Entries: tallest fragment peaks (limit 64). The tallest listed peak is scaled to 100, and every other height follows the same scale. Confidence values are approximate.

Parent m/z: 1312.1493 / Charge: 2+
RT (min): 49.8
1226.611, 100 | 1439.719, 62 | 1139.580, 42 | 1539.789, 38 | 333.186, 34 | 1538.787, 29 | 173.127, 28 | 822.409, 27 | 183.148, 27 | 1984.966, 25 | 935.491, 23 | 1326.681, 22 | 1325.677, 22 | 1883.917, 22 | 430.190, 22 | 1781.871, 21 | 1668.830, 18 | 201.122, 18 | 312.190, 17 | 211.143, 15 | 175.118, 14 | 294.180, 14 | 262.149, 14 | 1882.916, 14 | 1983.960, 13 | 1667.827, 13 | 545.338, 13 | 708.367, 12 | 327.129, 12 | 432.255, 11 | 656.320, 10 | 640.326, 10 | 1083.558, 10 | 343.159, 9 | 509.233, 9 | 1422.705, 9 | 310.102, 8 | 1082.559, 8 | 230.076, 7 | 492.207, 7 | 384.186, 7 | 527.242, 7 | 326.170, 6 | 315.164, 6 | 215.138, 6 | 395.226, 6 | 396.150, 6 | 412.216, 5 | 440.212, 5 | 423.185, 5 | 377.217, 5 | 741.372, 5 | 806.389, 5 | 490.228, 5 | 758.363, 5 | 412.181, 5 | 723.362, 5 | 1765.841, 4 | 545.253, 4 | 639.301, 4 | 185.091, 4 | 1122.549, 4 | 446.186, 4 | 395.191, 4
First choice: SINDPITTNEVNVSGFLNM(+31.99)LVASR 0.90
Modifications: dioxidation on M19 | Monoisotopic mass: 2622.2959 Da | Precursor error: -4.5 ppm | Intensity explained: 92% | Bonds covered: 22 of 23 | Source protein: NAD-dependent epimerase/dehydratase (Fjoh_0359, A5FN21) | Precursor neutral mass: 2622.284 Da | Order not fixed by the main ion series: S1-I2
Assignments: 173.127 = a(2) | 175.118 = y(1) | 183.148 = PI-CO internal | 201.122 = b(2) | 211.143 = PI internal | 215.138 = IT internal | 230.076 = ND internal | 262.149 = y(2) | 294.180 = PIT-H2O internal | 312.190 = PIT internal | 315.164 = b(3) | 326.170 = DPI internal | 327.129 = NDP internal | 333.186 = y(3) | 343.159 = IND internal | 412.181 = b(4)-H2O | 430.190 = b(4) | 432.255 = y(4) | 440.212 = INDP internal | 446.186 = TTNE internal | 490.228 = NM(+31.99)LV internal | 509.233 = b(5)-H2O | 527.242 = b(5) | 545.338 = y(5) | 640.326 = b(6) | 656.320 = PITTNE internal | 708.367 = y(6) | 723.362 = b(7)-H2O | 741.372 = b(7) | 822.409 = y(7) | 935.491 = y(8) | 1082.559 = y(9) | 1083.558 = y(9) M+1 | 1122.549 = y(10)-NH3 | 1139.580 = y(10) | 1226.611 = y(11) | 1325.677 = y(12) | 1326.681 = y(12) M+1 | 1422.705 = y(13)-NH3 | 1439.719 = y(13) | 1538.787 = y(14) | 1539.789 = y(14) M+1 | 1667.827 = y(15) | 1668.830 = y(15) M+1 | 1781.871 = y(16) | 1882.916 = y(17) | 1883.917 = y(17) M+1 | 1983.960 = y(18) | 1984.966 = y(18) M+1

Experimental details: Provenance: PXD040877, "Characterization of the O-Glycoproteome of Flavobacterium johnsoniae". Sample organism: Flavobacterium johnsoniae UW101. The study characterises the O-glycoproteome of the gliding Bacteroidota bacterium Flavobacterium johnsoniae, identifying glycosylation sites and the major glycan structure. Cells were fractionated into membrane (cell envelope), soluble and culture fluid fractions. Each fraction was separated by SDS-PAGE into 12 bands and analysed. Digestion protease: trypsin. Mass spectrometer used: Orbitrap Fusion Lumos.